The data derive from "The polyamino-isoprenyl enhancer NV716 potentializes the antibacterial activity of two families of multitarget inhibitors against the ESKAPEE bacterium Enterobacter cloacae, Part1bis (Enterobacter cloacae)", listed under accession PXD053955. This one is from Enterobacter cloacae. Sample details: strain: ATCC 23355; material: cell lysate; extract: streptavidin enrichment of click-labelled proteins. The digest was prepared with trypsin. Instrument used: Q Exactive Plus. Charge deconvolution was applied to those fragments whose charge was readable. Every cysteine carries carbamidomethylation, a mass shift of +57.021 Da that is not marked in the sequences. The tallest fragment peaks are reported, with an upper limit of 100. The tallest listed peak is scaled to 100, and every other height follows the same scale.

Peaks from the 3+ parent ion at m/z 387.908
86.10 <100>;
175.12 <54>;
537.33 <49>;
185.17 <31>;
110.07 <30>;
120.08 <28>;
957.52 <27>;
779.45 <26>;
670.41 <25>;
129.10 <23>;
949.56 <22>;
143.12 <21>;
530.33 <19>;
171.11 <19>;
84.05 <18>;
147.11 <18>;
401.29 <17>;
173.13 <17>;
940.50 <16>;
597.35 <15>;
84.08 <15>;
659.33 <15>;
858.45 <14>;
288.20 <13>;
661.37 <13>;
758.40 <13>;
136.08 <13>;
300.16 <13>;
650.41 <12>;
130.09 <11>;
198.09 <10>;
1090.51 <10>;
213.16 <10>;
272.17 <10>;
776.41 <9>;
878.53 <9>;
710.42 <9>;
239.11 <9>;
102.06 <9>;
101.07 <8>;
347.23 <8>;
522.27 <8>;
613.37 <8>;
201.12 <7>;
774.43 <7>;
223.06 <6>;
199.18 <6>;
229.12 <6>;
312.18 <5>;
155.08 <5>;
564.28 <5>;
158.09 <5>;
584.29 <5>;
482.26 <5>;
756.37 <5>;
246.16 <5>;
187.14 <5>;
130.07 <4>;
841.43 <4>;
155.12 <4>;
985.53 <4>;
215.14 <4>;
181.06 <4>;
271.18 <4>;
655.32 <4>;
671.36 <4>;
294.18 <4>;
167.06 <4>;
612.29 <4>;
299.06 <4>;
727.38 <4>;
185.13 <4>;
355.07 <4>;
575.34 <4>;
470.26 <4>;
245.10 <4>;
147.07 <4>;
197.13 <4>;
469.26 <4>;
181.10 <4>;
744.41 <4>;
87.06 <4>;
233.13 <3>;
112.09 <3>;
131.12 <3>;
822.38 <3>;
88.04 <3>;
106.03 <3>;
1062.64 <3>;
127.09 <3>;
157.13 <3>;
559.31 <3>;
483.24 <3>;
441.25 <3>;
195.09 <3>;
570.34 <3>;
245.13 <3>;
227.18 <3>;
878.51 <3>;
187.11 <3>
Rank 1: VIAVELPKHR, 0.99
Modified residues: none
Chemical formula: C53H92N16O13
Explained intensity: 39%
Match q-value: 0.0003
Measured neutral mass: 1160.702 Da
Marked peaks: immonium E-H2O = 84.05; immonium K-NH3 = 84.08; immonium L/I = 86.10; immonium E = 102.06; immonium H = 110.07; immonium R-NH3 = 112.09; y1-NH3 = 158.09; y1 = 175.12; a2 = 185.17; b2 = 213.16; int. AVE = 300.16; y2 = 312.18; y4 = 537.33; y5 = 650.41; y6 = 779.45; y7 = 878.53; y8 = 949.56; y9 = 1062.64